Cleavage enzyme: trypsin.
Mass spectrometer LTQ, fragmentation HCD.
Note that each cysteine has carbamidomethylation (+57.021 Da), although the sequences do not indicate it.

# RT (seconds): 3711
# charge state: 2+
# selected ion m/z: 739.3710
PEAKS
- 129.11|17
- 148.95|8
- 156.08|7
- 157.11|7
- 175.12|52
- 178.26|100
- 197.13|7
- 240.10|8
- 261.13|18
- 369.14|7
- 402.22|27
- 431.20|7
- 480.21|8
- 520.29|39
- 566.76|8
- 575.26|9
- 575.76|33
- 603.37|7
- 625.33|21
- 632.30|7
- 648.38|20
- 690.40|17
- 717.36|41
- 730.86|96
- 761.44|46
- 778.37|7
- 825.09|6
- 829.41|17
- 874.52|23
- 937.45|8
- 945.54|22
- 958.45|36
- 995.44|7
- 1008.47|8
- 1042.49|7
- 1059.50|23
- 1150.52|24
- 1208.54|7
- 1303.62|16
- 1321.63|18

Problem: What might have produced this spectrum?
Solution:
1. RLAETEEETPFR (confident, 99%)

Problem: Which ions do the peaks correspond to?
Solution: y1-18 157.11, y1 175.12, y3-17 402.22, y4 520.29, y5-17 632.30, p-17^2+ 730.86, y6 778.37, b7 829.41, b8 958.45, y8 1008.47, b9 1059.50, y10 1208.54, b11 1303.62, y11 1321.63

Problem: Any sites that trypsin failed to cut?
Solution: Cleavage was missed after R1, for a total of 1.